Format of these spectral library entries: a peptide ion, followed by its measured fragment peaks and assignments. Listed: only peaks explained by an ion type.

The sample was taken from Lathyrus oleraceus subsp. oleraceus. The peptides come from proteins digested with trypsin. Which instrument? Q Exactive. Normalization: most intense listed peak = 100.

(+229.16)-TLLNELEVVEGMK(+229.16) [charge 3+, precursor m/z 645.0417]
171.149	4 <int(VV-CO)>
199.144	2 <int(VV)>
201.123	5 <int(EV-CO)>
215.139	2 <int(EL-CO)>
226.082	2 <int(NE-H2O)>
229.118	5 <int(EV)>
230.170	21 <intact tag>
243.134	4 <int(EL)>
244.092	5 <int(NE)>
303.223	2 <a1>
331.217	8 <b1>
357.176	1 <int(LNE)>
376.275	30 <y1>
416.307	3 <a2>
444.302	23 <b2>
507.316	13 <y2>
529.391	2 <a3>
557.386	29 <b3>
564.337	42 <y3>
643.434	2 <a4>
671.429	42 <b4>
675.370	6 <y4-H2O>
693.380	27 <y4>
772.476	16 <a5>
782.460	1 <b5-H2O>
783.448	4 <b5-NH3>
792.449	13 <y5>
800.471	100 <b5>
885.562	3 <a6>
891.515	1 <y6>
896.528	1 <b6-NH3>
913.556	21 <b6>
1014.603	5 <a7>
1020.565	1 <y7>
1024.578	2 <b7-H2O>
1042.599	35 <b7>
1141.666	3 <b8>
Confidence in the match: 99%